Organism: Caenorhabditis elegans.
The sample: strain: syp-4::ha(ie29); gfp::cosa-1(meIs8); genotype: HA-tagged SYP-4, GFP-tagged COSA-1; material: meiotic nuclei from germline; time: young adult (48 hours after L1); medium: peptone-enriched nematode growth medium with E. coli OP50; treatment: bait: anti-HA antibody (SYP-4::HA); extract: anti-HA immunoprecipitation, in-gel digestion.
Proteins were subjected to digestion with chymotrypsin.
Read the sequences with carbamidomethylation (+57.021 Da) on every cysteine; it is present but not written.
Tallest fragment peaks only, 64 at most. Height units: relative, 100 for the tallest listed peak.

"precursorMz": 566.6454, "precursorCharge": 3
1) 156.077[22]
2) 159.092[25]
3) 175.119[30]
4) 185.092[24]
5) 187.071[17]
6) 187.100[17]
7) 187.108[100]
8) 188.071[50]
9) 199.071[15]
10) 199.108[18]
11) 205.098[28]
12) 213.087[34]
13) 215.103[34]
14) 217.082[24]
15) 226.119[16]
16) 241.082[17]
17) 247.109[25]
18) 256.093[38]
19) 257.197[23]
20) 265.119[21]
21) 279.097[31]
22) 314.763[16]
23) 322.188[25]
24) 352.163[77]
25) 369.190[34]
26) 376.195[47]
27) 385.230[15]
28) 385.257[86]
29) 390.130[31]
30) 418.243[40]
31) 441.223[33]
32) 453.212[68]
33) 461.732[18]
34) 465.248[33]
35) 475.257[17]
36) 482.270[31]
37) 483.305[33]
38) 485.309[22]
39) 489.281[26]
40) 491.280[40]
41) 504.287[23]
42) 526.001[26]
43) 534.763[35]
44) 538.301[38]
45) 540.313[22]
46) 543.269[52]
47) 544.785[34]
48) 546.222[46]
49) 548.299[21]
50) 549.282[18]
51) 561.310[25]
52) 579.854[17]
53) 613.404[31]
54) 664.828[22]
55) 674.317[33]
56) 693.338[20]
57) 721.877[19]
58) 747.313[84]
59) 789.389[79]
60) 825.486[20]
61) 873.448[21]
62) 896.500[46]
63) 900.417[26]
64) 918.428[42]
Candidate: KKIKDPDAKKPEDW (very strong)
Theoretical neutral mass: 1696.9148 Da
Mass error: -0.3 ppm
Bonds covered: 7 of 13
Protein: Calreticulin (crt-1, P27798)
Protein positions: 201-214
Taxon: Caenorhabditis elegans
Precursor neutral mass: 1696.914 Da
Specificity: one end was not made by the enzyme
Stretches of unproven order: K4-D5, P6-D7, A8-K9, P11-D13
Peak labels: imm. W at 159.092; y1 at 205.098; b2 at 257.197; y9++ at 543.269; y4 at 546.222; b5 at 613.404; y11++ at 664.828; y5 at 674.317; b7 at 825.486; y7 at 873.448